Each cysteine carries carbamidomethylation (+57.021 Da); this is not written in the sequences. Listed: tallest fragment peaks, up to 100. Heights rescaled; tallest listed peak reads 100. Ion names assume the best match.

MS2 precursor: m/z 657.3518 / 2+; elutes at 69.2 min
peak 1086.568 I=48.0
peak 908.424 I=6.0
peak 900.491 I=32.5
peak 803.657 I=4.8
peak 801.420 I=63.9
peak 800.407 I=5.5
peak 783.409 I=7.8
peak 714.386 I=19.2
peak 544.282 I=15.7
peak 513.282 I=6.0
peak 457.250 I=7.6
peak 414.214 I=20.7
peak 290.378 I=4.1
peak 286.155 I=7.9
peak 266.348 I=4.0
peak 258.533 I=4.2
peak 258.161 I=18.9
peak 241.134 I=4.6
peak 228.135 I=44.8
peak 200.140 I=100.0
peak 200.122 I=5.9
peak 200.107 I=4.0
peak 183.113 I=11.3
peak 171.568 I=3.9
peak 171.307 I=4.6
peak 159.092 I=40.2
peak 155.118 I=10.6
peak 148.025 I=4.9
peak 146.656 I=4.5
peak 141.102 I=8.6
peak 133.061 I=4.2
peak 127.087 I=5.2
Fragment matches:
457.250,y4
544.282,y5
714.386,y7
801.420,y8
900.491,y9
1086.568,y10
228.135,b2
414.214,b3
513.282,b4
783.409,y8-H2O
200.140,a2
258.161,int(WV-CO)
286.155,int(WV)
159.092,imm(W)
Peptide matches:
1. NIWVSGLSSNTK(+8.01): 0.99
Formula: C51[13C]6H92N14[15N]2O19 | Mass error: +1.8 ppm | Share of listed intensity explained: 81% | Bond coverage: 6 of 11 | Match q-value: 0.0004 | Taxon: Homo sapiens | Neutral mass: 1312.689 Da | Residues the ladder does not order: N1-I2, G6-L7, S9-K12

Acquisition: Sample species: Homo sapiens. Sample conditions: strain: MKN-45; material: cells; health: stomach cancer; fraction: fraction 7. Protease used: trypsin. The measurements used Q Exactive as the mass spectrometer and HCD for fragmentation.